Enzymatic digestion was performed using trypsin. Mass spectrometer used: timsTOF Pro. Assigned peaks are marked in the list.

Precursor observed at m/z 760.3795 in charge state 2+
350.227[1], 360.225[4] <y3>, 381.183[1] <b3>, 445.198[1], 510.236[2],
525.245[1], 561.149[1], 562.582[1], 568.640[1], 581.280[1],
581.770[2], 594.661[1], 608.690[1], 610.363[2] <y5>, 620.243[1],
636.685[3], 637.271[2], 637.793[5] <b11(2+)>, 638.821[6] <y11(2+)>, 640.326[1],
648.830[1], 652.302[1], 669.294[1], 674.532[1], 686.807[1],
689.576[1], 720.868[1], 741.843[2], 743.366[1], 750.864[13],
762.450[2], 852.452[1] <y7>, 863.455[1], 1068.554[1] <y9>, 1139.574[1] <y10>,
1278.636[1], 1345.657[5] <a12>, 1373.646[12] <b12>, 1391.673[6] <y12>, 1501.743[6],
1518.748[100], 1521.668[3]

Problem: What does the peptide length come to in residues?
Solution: Number of residues: 13.

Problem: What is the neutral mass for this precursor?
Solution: With 1.00728 as the proton mass, (m/z − 1.00728) × 2 = 1518.744 Da.

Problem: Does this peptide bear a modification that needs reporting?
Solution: Nope.

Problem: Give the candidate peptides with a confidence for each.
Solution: KDHASEQNHINVK
Certainty: confident, 99%